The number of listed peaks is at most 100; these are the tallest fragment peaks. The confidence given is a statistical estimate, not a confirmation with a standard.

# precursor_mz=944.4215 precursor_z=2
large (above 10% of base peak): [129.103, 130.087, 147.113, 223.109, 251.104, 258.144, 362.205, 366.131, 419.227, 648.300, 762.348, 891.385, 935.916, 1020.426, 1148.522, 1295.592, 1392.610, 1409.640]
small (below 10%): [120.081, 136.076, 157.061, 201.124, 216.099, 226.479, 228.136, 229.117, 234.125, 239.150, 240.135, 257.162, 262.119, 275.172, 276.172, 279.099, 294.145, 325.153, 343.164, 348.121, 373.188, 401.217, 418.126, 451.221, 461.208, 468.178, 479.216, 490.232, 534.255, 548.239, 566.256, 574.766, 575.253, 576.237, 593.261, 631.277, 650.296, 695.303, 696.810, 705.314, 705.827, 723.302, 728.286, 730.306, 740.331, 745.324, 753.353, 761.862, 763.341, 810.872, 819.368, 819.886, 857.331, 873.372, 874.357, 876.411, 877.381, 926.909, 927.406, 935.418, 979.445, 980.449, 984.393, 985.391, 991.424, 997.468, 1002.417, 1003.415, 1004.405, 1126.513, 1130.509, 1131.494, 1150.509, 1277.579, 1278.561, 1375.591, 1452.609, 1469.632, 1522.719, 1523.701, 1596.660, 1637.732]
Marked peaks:
m/z 147.113: y1 +K
m/z 275.172: y2 +Q
m/z 362.205: y3 +S
m/z 419.227: y4 +G
m/z 534.255: y5 +D
m/z 648.300: y6 +N
m/z 762.348: y7 +N
m/z 891.385: y8 +E
m/z 1020.426: y9 +E
m/z 1148.522: y10 +K
m/z 574.766: y10^2
m/z 1295.592: y11 +F
m/z 1409.640: y12 +N
m/z 705.314: y12^2
m/z 1522.719: y13 +L
m/z 761.862: y13^2
m/z 1637.732: y14 +D
m/z 251.104: b2 +SY
m/z 366.131: b3 +D
m/z 479.216: b4 +L
m/z 593.261: b5 +N
m/z 740.331: b6 +F
m/z 997.468: b8 +KE
m/z 1126.513: b9 +E
m/z 1469.632: b12 +NND
m/z 129.103: y1-H2O
m/z 130.087: y1-NH3
m/z 257.162: y2-H2O
m/z 258.144: y2-NH3
m/z 401.217: y4-H2O
m/z 631.277: y6-NH3
m/z 873.372: y8-H2O
m/z 874.357: y8-NH3
m/z 1002.417: y9-H2O
m/z 1130.509: y10-H2O
m/z 1131.494: y10-NH3
m/z 566.256: y10-NH3^2
m/z 1277.579: y11-H2O
m/z 1278.561: y11-NH3
m/z 1392.610: y12-NH3
m/z 696.810: y12-NH3^2
m/z 753.353: y13-NH3^2
m/z 810.872: y14-NH3^2
m/z 348.121: b3-H2O
m/z 461.208: b4-H2O
m/z 575.253: b5-H2O
m/z 576.237: b5-NH3
m/z 723.302: b6-NH3
m/z 980.449: b8-NH3
m/z 490.232: b8-H2O^2
m/z 1452.609: b12-NH3
m/z 1596.660: b14-NH3
m/z 223.109: a2
m/z 451.221: a4
m/z 935.418: precursor-H2O^2
m/z 935.916: precursor-NH3^2
m/z 201.124: internal-DL-CO
m/z 216.099: internal-SQ
m/z 228.136: internal-LN
m/z 229.117: internal-DL
m/z 234.125: internal-NF-CO
m/z 262.119: internal-NF
m/z 276.172: internal-FK
m/z 279.099: internal-YD
m/z 343.164: internal-DLN
m/z 120.081: immonium F
m/z 136.076: immonium Y
m/z 1003.415: y9-H2O isotope
Best hit: SYDLNFKEENNDGSQK (99%)
PTMs: none; Monoisotopic mass: 1886.8282 Da; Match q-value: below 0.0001; Neutral mass: 1886.828 Da

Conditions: The protease used was trypsin. Fragmentation method: HCD.